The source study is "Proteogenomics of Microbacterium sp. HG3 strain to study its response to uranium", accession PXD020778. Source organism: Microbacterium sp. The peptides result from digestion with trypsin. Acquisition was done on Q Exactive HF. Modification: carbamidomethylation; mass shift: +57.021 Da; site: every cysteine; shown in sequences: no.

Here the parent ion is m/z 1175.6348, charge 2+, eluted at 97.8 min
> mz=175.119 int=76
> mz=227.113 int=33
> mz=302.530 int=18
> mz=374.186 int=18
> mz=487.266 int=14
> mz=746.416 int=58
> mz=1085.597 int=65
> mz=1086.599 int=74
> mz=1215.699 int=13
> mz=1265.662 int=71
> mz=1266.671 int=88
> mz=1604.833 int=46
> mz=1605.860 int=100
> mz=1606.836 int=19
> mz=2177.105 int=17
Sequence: SRFIIEPLEPGFGYTIGNALR
Probability: 0.60
Could also be: other (confidence 0.40)
Assigned peaks:
ion	m/z
y1	175.119
y12	1265.662
y15	1604.833
b6	746.416
b9	1085.597
b14	1606.836
b2-NH3	227.113
b3-NH3	374.186
b4-NH3	487.266
b9 M+1	1086.599
y12 M+1	1266.671